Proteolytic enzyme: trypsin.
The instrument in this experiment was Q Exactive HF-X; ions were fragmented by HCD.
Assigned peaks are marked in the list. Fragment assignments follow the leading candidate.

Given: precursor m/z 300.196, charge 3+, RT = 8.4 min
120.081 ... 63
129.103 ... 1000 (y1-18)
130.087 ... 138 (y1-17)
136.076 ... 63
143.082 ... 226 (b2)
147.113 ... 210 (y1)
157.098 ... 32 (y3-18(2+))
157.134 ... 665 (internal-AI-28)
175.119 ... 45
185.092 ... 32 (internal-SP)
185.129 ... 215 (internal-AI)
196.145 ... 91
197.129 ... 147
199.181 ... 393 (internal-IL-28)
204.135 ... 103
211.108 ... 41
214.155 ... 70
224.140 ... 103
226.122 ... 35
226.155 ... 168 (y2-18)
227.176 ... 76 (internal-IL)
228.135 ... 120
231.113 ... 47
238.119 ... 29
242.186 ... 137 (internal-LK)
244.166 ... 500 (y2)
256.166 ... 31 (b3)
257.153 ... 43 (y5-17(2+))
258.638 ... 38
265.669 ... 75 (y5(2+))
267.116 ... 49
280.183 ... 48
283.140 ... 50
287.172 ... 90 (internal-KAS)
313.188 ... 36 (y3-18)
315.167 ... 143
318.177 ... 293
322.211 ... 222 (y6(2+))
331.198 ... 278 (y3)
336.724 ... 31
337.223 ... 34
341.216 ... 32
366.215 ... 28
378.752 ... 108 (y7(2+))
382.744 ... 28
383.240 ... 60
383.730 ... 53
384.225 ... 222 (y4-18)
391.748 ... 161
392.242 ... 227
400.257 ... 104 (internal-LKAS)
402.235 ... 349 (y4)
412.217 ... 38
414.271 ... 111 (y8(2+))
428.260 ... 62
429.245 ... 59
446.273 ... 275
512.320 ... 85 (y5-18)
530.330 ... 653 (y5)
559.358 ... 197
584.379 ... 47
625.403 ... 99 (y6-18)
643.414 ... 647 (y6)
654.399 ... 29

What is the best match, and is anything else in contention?
AAILKASPK
Match confidence: 0.99